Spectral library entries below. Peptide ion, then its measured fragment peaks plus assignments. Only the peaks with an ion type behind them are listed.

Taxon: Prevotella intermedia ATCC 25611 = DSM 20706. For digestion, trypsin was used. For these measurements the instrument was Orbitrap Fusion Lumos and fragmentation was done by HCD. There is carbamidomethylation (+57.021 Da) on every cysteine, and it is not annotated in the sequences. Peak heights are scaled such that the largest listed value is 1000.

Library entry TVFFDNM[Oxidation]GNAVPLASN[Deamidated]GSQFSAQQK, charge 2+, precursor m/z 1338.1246
120.080[60] = immonium F
173.128[60] = a2
201.123[91] = b2
258.144[54] = y2-NH3
275.171[48] = y2
348.191[55] = b3
385.219[67] = y3-H2O
386.203[81] = y3-NH3
403.230[56] = y3
410.171[57] = internal-FFD
474.267[112] = y4
561.299[212] = y5
708.368[144] = y6
923.459[55] = y8
980.481[398] = y9
1049.477[52] = b10-CH4SO
1050.475[60] = b10-CH4SO iso1
1095.503[198] = y10
1113.470[86] = b10
1114.474[104] = b10 iso1
1182.540[178] = y11
1183.542[183] = y11 iso1
1253.577[124] = y12
1254.580[162] = y12 iso1
1445.705[79] = y14-H2O
1463.714[612] = y14
1464.717[1000] = y14 iso1
1562.783[49] = y15
1563.785[72] = y15 iso1
Match probability: 99%